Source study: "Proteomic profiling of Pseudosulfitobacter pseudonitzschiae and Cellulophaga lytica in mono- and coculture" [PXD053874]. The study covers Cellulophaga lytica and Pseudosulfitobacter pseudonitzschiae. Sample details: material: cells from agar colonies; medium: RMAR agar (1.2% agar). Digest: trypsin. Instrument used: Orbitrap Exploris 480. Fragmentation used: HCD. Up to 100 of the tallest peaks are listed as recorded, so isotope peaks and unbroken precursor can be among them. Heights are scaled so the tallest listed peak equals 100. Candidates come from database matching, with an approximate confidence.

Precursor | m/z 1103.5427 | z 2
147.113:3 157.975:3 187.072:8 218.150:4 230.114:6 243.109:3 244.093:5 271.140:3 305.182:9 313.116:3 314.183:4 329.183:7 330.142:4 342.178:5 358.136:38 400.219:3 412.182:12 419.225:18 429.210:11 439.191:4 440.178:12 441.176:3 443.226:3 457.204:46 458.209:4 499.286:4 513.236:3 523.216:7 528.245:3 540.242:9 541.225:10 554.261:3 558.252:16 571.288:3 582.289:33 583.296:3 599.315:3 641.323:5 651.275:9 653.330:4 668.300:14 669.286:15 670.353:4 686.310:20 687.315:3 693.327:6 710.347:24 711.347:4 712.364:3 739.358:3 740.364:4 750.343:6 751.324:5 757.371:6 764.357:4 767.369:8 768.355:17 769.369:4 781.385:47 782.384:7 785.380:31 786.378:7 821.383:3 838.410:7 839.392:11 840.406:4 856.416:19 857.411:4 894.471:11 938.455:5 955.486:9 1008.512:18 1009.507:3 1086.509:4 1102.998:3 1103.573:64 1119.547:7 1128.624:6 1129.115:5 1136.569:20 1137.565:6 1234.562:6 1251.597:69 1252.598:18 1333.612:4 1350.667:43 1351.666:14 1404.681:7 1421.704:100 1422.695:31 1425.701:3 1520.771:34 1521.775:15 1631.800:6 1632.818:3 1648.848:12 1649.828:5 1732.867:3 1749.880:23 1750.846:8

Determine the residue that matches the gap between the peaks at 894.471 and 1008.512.
Gap: 114.041 | Match: asparagine (N) | Residue mass: 114.043

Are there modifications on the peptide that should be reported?
Negative.

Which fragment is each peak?
y13 1421.70
y11 1251.60
y7 781.39
b5 457.20
y12 1350.67
b4 358.14
y14 1520.77
y5 582.29
b8 785.38
y13 isotope 1422.70
y6 710.35
y16 1749.88
y10 1136.57
b7 686.31
b9 856.42
y4 419.23
y11 isotope 1252.60
y9 1008.51
b8-NH3 768.36
b6 558.25
y14 isotope 1521.78
b7-NH3 669.29
y12 isotope 1351.67
b7-H2O 668.30
b5-NH3 440.18
a5 429.21
y8 894.47
b9-NH3 839.39
b6-NH3 541.23
b10 955.49
y3 305.18
b6-H2O 540.24
b8-H2O 767.37
b2 187.07
b9-H2O 838.41
y7 isotope 782.38
y10-NH3 1119.55
y13-NH3 1404.68
int(VTQ) 329.18
b8 isotope 786.38
y15-NH3 1631.80
y10 isotope 1137.57
int(TQ) 230.11
y6-NH3 693.33
y11-NH3 1234.56
int(AGNV) 342.18
b3 244.09
b10-NH3 938.46
b5-H2O 439.19
a4 330.14
y2 218.15
y7-NH3 764.36
y6 isotope 711.35
b5 isotope 458.21
y9 isotope 1009.51
int(QN) 243.11
int(TQVA) 400.22
int(NVTQ) 443.23
b7 isotope 687.32
y1 147.11
b14 1425.70
y16-NH3 1732.87
int(GNV) 271.14
y5 isotope 583.30

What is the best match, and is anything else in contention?
DAGNVTQVAVDQNIAQYNSAK, high, 99%

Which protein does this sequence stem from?
RND efflux system, outer membrane lipoprotein, NodT family (Celly_2347, F0RGW2, Cellulophaga lytica), residues 219 to 239.